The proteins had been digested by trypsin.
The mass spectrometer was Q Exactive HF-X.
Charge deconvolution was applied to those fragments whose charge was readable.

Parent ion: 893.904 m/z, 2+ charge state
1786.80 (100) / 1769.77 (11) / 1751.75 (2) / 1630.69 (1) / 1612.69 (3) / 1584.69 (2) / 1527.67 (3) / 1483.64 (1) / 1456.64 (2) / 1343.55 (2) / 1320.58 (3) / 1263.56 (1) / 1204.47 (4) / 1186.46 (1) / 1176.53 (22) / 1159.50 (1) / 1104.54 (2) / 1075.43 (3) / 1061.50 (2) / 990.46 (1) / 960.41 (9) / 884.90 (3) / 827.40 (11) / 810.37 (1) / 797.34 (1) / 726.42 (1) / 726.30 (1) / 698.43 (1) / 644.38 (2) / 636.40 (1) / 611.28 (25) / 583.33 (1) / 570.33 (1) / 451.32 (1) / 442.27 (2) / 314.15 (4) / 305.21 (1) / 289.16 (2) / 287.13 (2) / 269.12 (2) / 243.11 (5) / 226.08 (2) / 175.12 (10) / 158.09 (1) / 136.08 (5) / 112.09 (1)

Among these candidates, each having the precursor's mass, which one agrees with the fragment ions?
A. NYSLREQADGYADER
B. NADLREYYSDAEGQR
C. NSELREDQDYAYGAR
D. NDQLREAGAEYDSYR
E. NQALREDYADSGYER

Answer E: NQALREDYADSGYER. Series b and y, matched ions: 3 for A, 2 for B, 2 for C, 4 for D and 18 for E.

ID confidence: firm, 99%
Peaks accounted for:
imm(R-17) 112.09
imm(Y) 136.08
y1-17 158.09
y1 175.12
b2-17 226.08
b2 243.11
y2-17 287.13
b3 314.15
b5 583.33
y5 611.28
y6 726.30
y7 797.34
b7-17 810.37
b7 827.40
parent-18^2+ 884.90
y8 960.41
b8 990.46
b9 1061.50
y9 1075.43
b10-17 1159.50
b10 1176.53
y10-18 1186.46
y10 1204.47
b11 1263.56
b12 1320.58
y11-17 1343.55
y12-17 1456.64
b13 1483.64
y13-17 1527.67
a14 1584.69
b14 1612.69
parent 1786.80